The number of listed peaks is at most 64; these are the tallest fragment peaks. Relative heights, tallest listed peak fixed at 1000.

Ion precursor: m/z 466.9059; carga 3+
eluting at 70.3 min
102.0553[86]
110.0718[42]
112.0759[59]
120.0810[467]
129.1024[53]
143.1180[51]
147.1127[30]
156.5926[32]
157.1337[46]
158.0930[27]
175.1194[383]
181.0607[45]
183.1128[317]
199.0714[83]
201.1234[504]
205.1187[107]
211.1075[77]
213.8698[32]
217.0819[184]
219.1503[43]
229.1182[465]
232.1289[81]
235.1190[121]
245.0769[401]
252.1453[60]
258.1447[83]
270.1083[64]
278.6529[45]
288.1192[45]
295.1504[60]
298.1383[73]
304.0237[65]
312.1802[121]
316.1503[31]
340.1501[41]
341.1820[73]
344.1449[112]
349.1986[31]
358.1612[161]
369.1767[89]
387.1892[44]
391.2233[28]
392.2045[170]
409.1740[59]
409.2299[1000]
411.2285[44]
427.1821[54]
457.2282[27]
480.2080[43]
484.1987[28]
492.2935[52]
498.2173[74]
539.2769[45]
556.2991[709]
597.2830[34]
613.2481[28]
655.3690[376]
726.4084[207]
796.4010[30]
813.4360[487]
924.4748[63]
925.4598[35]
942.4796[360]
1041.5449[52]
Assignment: LDEVESAVFPHR, 99%
Monoisotopic mass: 1397.6939 Da
Error: +1.4 ppm
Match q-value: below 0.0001
Measured neutral mass: 1397.696 Da
Residues whose order the peaks leave open: L1-D2
Explained peaks:
175.1194 → y(1)
312.1802 → y(2)
156.5926 → y(2)(2+)
409.2299 → y(3)
205.1187 → y(3)(2+)
556.2991 → y(4)
278.6529 → y(4)(2+)
655.3690 → y(5)
726.4084 → y(6)
813.4360 → y(7)
942.4796 → y(8)
1041.5449 → y(9)
229.1182 → b(2)
358.1612 → b(3)
457.2282 → b(4)
158.0930 → y(1)-17
295.1504 → y(2)-17
391.2233 → y(3)-18
392.2045 → y(3)-17
539.2769 → y(4)-17
924.4748 → y(8)-18
925.4598 → y(8)-17
211.1075 → b(2)-18
340.1501 → b(3)-18
201.1234 → a(2)
199.0714 → int. ES-18
217.0819 → int. ES
235.1190 → int. PH
245.0769 → int. DE
258.1447 → int. SAV
270.1083 → int. ESA-18
288.1192 → int. ESA
298.1383 → int. VES-18
316.1503 → int. VES
344.1449 → int. DEV
387.1892 → int. VESA
102.0553 → imm E
110.0718 → imm H
120.0810 → imm F

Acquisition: The biological material was derived from Helicobacter cinaedi CCUG 18818 = ATCC BAA-847. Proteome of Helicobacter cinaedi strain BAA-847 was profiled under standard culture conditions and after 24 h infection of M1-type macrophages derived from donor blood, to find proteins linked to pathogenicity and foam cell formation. Sample conditions: strain: ATCC BAA-847. Digestion was done with trypsin. The mass spectrometer was Q Exactive HF.